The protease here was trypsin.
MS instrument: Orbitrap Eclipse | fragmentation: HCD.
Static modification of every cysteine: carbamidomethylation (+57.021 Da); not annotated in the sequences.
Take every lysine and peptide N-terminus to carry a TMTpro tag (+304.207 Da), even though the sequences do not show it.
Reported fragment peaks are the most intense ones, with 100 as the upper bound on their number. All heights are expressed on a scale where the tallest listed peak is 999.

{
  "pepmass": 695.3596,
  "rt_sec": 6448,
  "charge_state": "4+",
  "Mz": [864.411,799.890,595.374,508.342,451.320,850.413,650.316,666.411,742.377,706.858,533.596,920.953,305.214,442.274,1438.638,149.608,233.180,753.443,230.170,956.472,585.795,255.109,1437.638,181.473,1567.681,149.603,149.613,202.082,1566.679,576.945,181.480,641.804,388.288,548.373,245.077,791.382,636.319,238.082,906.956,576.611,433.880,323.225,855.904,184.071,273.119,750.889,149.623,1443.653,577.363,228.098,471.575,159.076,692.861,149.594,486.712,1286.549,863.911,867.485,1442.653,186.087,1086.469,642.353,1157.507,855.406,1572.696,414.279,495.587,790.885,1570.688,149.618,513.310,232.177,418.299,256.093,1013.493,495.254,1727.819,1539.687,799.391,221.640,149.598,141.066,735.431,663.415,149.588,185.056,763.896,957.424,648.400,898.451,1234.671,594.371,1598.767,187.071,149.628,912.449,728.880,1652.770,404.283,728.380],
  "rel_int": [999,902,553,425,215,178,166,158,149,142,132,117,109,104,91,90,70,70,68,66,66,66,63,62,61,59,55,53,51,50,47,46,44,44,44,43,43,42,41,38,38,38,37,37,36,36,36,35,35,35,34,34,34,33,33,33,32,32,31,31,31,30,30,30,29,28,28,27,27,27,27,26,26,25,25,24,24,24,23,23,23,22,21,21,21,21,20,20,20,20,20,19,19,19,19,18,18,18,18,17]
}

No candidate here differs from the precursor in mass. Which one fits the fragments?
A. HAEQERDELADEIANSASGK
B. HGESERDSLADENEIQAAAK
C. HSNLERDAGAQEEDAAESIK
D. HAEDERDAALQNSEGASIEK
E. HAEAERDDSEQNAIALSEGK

Selected: A, HAEQERDELADEIANSASGK.

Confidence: 0.99
Fragment ions:
* 141.066 = SA-H2O internal
* 159.076 = SA internal
* 184.071 = NS-H2O internal
* 186.087 = AN internal
* 187.071 = AD internal
* 202.082 = NS internal
* 221.640 = b1++
* 245.077 = DE internal
* 255.109 = ANS-H2O internal
* 273.119 = ANS internal
* 305.214 = intact tag
* 414.279 = a1
* 433.880 = b8+++
* 442.274 = b1
* 451.320 = y1
* 471.575 = b9+++
* 495.254 = b10+++
* 495.587 = b10+++ isotope
* 508.342 = y2
* 513.310 = b2
* 533.596 = b11+++
* 576.611 = b12+++
* 576.945 = b12+++ isotope
* 577.363 = y3-H2O
* 585.795 = b7++
* 595.374 = y3
* 641.804 = b8-NH3++
* 642.353 = b3
* 648.400 = y4-H2O
* 650.316 = b8++
* 666.411 = y4
* 706.858 = b9++
* 735.431 = y5-H2O
* 742.377 = b10++
* 753.443 = y5
* 790.885 = b11-H2O++
* 791.382 = b11-NH3++
* 799.890 = b11++
* 855.406 = b12-H2O++
* 855.904 = b12-NH3++
* 864.411 = b12++
* 867.485 = y6
* 912.449 = b13-NH3++
* 920.953 = b13++
* 956.472 = b14++
* 1013.493 = b15++
* 1598.767 = b11
* 1727.819 = b12